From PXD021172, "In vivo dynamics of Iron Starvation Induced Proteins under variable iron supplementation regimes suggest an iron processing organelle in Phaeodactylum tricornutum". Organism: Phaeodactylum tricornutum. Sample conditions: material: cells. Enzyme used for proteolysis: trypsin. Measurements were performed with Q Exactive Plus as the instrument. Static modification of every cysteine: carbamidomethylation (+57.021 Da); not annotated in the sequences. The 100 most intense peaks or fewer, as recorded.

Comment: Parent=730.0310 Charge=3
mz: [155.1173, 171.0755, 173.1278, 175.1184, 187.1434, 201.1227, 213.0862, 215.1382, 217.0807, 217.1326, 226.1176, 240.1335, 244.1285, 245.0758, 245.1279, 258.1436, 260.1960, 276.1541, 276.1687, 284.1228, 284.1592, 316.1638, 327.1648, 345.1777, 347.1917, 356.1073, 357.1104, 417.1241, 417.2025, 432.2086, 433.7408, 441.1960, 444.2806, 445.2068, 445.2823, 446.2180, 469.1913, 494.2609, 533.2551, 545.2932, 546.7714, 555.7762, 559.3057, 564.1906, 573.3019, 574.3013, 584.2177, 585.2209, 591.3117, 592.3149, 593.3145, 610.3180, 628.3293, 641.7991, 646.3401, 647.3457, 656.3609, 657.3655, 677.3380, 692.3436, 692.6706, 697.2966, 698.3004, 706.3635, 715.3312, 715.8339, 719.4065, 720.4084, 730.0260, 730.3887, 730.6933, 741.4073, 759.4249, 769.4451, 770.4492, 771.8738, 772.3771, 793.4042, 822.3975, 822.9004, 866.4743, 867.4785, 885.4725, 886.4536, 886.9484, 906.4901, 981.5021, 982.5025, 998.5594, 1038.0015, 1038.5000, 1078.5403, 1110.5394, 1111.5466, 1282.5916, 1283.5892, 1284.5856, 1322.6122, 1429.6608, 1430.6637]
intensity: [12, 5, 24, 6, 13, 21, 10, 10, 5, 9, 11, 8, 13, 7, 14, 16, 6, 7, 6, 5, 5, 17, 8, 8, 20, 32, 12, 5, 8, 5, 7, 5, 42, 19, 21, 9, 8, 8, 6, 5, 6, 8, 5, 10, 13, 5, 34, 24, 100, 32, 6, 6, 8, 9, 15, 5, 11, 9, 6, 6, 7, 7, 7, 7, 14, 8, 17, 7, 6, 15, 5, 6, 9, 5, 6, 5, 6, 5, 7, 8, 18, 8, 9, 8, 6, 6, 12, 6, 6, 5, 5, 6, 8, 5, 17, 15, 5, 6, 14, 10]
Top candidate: LSTDKTLFGDEDFKPFAEK
How sure: 0.99
Error: -1.1 ppm
Intensity explained: 64%
Taxon: Phaeodactylum tricornutum
Neutral mass: 2187.071 Da
Order taken from the database: T3-D4, G9-D10, E18-K19
Marked peaks:
173.1278,a2
187.1434,internal TL-CO
201.1227,b2
215.1382,internal TL
217.0807,internal TD
217.1326,internal PF-CO
244.1285,internal DK
245.0758,internal DE
245.1279,internal PF
258.1436,y2-H2O
276.1541,y2
276.1687,internal FK
284.1592,b3-H2O
316.1638,internal PFA
327.1648,internal TDK-H2O
345.1777,internal TDK
347.1917,y3
417.1241,internal GDED
432.2086,internal STDK
433.7408,y7++
445.2068,internal PFAE
494.2609,y4
545.2932,b5
546.7714,y9-H2O++
555.7762,y9++
573.3019,y5-H2O
574.3013,y5-H2O iso1
591.3117,y5
592.3149,y5 iso1
593.3145,y5 iso2
628.3293,b6-H2O
641.7991,y11++
646.3401,b6
647.3457,b6 iso1
715.3312,y12++
715.8339,y12++ iso1
719.4065,y6
720.4084,y6 iso1
730.0260,parent+++
741.4073,b7-H2O
759.4249,b7
771.8738,y13++
772.3771,y13++ iso1
822.3975,y14++
822.9004,y14++ iso1
866.4743,y7
867.4785,y7 iso1
886.4536,y15++
886.9484,y15++ iso1
906.4901,b8
981.5021,y8
982.5025,y8 iso1
1038.0015,y18++
1038.5000,y18++ iso1
1078.5403,b10
1110.5394,y9
1111.5466,y9 iso1
1282.5916,y11
1283.5892,y11 iso1
1284.5856,y11 iso2
1322.6122,b12
1429.6608,y12
1430.6637,y12 iso1